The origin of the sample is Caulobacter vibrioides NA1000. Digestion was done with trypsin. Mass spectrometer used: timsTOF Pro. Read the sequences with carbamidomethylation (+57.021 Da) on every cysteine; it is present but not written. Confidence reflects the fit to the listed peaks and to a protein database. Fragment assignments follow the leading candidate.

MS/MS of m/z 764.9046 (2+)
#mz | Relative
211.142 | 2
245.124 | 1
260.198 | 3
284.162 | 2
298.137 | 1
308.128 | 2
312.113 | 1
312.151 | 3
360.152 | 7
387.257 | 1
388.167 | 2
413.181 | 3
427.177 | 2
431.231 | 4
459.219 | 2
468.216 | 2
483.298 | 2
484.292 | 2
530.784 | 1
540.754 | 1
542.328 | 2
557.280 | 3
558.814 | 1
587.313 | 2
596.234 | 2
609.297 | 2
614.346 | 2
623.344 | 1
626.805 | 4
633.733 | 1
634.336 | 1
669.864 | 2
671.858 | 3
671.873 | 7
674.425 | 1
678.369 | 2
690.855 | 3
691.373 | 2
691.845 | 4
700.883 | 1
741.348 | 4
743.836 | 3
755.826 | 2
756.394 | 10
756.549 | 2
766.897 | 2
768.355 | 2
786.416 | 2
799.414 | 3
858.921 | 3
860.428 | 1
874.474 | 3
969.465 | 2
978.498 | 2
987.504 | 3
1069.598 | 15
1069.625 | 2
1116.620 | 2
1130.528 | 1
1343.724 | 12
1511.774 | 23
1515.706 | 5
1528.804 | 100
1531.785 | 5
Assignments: 260.20 y2 | 413.18 b3 | 540.75 b9-NH3^2 | 542.33 y5-H2O | 558.81 y10^2 | 623.34 y11^2 | 626.81 b11-NH3^2 | 671.86 y12^2 | 691.85 b12^2 | 741.35 b6 | 756.39 precursor-NH3^2 | 969.47 b8 | 1116.62 y10
Putative IDs:
- WPEAEKDLQTALK [0.90]
Mods: none; Elemental formula: C69H109N17O22; Error: +0.9 ppm; Protein: Tetratricopeptide repeat family protein (CCNA_01396, A0A0H3C996); Protein's organism: Caulobacter vibrioides; Precursor neutral mass: 1527.795 Da; Stretches of unproven order: A4-K6, D7-L8, Q9-A11